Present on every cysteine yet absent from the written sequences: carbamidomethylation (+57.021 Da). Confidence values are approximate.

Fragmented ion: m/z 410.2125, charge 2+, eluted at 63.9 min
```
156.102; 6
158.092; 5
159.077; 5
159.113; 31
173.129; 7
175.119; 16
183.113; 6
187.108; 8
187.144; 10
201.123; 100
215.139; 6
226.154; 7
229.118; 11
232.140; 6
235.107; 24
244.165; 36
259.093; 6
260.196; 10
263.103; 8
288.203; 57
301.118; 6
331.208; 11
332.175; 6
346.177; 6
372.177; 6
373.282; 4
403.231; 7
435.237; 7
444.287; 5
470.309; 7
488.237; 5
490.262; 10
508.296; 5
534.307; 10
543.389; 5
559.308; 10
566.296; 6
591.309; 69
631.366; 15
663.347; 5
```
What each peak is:
* 201.123 = a_2
* 591.309 = y_5
* 288.203 = y_2
* 175.119 = y_1
* 229.118 = b_2
* 490.262 = y_4
* 187.144 = internal IT-CO
* 403.231 = y_3
* 215.139 = internal IT
* 158.092 = y_1-NH3
Leading candidate: DITSDLR (confident)
Mods: none; Formula: C33H58N10O14; Matched intensity: 51%; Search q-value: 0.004; Source protein: Uncharacterized protein aq_545 (aq_545, O66822); Protein positions: 84-90; Taxon: Aquifex aeolicus; Observed mass: 818.410 Da; Peptide ends: one end was not made by the enzyme; Order not fixed by the main ion series: D1-I2

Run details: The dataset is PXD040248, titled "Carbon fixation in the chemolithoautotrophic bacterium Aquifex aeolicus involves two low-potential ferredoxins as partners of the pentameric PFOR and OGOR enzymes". The sample was obtained from Aquifex aeolicus. Sample conditions: strain: VF5; material: cells; medium: SME mineral medium with thiosulfate under H2/CO2; time: late exponential phase; extract: total protein extract (5% SDS), S-Trap digestion. Proteins were cut into peptides with trypsin. The instrument was Q Exactive, and the fragmentation method was HCD.